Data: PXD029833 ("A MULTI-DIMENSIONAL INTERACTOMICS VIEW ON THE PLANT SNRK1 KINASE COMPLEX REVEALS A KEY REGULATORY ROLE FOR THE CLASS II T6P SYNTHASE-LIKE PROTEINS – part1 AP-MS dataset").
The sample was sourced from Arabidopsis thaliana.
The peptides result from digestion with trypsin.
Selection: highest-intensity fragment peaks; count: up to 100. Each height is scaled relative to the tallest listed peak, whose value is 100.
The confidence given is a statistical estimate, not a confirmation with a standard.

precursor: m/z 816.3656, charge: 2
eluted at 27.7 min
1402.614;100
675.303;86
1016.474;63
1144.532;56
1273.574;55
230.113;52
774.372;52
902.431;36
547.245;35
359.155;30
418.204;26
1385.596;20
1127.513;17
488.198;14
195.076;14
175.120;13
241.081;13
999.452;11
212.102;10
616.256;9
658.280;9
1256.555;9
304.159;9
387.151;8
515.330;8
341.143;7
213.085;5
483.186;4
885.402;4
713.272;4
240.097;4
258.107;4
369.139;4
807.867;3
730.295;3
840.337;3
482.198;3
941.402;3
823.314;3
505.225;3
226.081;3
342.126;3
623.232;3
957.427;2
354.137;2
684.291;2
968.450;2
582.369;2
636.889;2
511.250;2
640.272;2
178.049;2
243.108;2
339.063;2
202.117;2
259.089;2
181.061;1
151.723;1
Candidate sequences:
1. TQEEQNQVQENER - 99%
Modified residues: none; Calculated monoisotopic mass: 1630.7183 Da; Backbone bonds with an ion: 11 of 12; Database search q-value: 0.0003
Peak identities: 175.12 is y1, 304.16 is y2, 418.20 is y3, 547.25 is y4, 675.30 is y5, 774.37 is y6, 902.43 is y7, 1016.47 is y8, 1144.53 is y9, 1273.57 is y10, 1402.61 is y11, 230.11 is b2, 359.16 is b3, 488.20 is b4, 616.26 is b5, 730.30 is b6, 957.43 is b8, 658.28 is y5-NH3, 885.40 is y7-NH3, 999.45 is y8-NH3, 1127.51 is y9-NH3, 1256.56 is y10-NH3, 1385.60 is y11-NH3, 212.10 is b2-H2O, 213.09 is b2-NH3, 341.14 is b3-H2O, 342.13 is b3-NH3, 713.27 is b6-NH3, 202.12 is a2, 240.10 is internal QE-H2O, 241.08 is internal EE-H2O, 243.11 is internal QN, 258.11 is internal QE, 259.09 is internal EE, 369.14 is internal QEE-H2O, 387.15 is internal QEE